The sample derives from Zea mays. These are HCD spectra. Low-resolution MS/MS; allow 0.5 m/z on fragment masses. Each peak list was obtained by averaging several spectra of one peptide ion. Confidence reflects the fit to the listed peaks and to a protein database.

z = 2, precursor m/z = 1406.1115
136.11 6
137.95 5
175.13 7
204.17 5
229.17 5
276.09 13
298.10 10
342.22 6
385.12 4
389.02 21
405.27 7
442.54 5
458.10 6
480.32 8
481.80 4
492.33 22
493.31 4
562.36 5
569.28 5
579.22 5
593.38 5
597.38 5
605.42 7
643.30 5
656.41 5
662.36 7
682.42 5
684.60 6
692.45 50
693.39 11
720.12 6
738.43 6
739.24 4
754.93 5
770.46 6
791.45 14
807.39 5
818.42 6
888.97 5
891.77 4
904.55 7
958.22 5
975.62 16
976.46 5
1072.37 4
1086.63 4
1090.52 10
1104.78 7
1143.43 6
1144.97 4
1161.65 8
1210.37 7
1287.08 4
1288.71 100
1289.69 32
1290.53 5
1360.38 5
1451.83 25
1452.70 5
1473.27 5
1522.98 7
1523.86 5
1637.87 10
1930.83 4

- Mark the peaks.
  y1 +R: 175.13
y3 +TE: 405.27
y4 +S: 492.33
y5 +I: 605.42
y6 +S: 692.45
y7 +V: 791.45
y8 +L: 904.55
y9 +A: 975.62
y10 +E: 1104.78
y12 +PS: 1288.71
y13 +Y: 1451.83
y14 +A: 1522.98
y15 +D: 1637.87
b2 +DC[Carbamidomethyl]: 276.09
b3 +I: 389.02
y10-H2O: 1086.63
immonium Y: 136.11
y4 isotope: 493.31
y6 isotope: 693.39
y9 isotope: 976.46
y12 isotope: 1289.69
y13 isotope: 1452.70
y14 isotope: 1523.86

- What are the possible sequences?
  DC[Carbamidomethyl]IYSLC[Carbamidomethyl]DM[Oxidation]DAYPSEALVSISTER (prob. 99%)

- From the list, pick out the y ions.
  y1, y3, y4, y5, y6, y7, y8, y9, y10, y12, y13, y14 and y15.

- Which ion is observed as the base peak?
  m/z: 1288.71 | Ion: y12 | Description: the last 12 residues (PSEALVSISTER), charge 1+

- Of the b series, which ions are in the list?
  b2 and b3.

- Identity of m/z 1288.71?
  m/z 1288.71 represents y12, namely the last 12 residues (PSEALVSISTER), charge 1+.